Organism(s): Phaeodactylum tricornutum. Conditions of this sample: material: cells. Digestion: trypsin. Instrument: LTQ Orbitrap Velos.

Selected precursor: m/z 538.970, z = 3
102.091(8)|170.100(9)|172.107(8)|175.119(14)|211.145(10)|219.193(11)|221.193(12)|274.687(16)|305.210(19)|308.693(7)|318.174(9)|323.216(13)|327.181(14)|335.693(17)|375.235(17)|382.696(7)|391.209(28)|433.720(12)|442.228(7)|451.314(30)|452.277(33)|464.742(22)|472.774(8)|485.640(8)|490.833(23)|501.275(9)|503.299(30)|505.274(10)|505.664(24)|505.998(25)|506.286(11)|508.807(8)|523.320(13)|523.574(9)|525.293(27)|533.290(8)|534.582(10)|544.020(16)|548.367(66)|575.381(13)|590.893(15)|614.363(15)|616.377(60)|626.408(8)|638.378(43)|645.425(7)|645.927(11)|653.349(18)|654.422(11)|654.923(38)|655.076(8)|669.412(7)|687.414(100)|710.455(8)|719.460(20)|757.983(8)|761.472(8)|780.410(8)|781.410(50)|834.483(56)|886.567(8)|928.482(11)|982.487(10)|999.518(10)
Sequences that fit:
1) [iTRAQ8plex]-FSNQFALQTVR 99%
Modifications: an iTRAQ 8-plex tag on the N-terminus
Chemical formula: C66[13C]7H115N20[15N]O20
Calculated mass: 1613.8832 Da
Explained intensity: 36%
Bond coverage: 7 of 10
Order not fixed by the main ion series: S2-N3, L7-Q8, T9-V10
Identified fragments:
- 175.119: y1
- 375.235: y3
- 616.377: y5
- 308.693: y5 2+
- 687.414: y6
- 834.483: y7
- 452.277: b1
- 653.349: b3
- 781.410: b4
- 928.482: b5
- 999.518: b6
- 472.774: y8-H2O 2+
- 982.487: b6-NH3
- 533.290: precursor-NH3 3+
- 305.210: intact tag